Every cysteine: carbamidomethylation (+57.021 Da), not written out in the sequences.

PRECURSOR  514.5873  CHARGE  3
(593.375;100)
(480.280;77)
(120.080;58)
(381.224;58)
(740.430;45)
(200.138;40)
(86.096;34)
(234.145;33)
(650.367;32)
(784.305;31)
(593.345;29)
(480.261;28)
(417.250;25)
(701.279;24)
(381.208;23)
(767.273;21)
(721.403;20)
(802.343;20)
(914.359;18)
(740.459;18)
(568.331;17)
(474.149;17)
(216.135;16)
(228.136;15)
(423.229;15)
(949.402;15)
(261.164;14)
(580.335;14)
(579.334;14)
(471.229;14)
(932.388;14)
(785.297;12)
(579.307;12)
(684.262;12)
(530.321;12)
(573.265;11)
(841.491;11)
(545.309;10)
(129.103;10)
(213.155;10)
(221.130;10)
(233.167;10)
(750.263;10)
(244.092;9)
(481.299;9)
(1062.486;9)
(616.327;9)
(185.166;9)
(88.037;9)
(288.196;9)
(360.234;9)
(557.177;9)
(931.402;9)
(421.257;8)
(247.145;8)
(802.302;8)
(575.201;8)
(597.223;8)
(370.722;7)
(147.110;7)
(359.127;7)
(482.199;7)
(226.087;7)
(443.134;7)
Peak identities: {"y(1) +K": 147.110, "y(2) +S": 234.145, "y(3) +F": 381.208, "y(4) +V": 480.280, "y(5) +L": 593.375, "y(6) +F": 740.430, "y(6)++": 370.722, "y(7) +T": 841.491, "b(2) +NL": 228.136, "b(4) +NE": 471.229, "b(6) +DD": 701.279, "b(7) +T": 802.343, "b(8) +F": 949.402, "b(9) +L": 1062.486, "y(1)-H2O": 129.103, "y(2)-H2O": 216.135, "b(6)-NH3": 684.262, "b(7)-H2O": 784.305, "b(7)-NH3": 785.297, "b(8)-H2O": 931.402, "b(8)-NH3": 932.388, "a(2)": 200.138, "internal-FL-CO": 233.167, "internal-VF": 247.145, "internal-FL": 261.164, "internal-NEDD": 474.149, "imm(L/I)": 86.096, "imm(F)": 120.080}
Matches: {"NLNEDDTFLVFSK": "99%"}
Modified residues: none
Share of listed intensity explained: 57%
Backbone bonds with an ion: 9 of 12
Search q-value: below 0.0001
Source protein: Neurolysin, mitochondrial (NLN, Q9BYT8)
Observed mass: 1540.740 Da

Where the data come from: The sample under study is from Homo sapiens. Conditions of this sample: material: induced pluripotent stem cells; strain: 32R1-P32. enzyme=trypsin. Data were collected on TripleTOF 5600.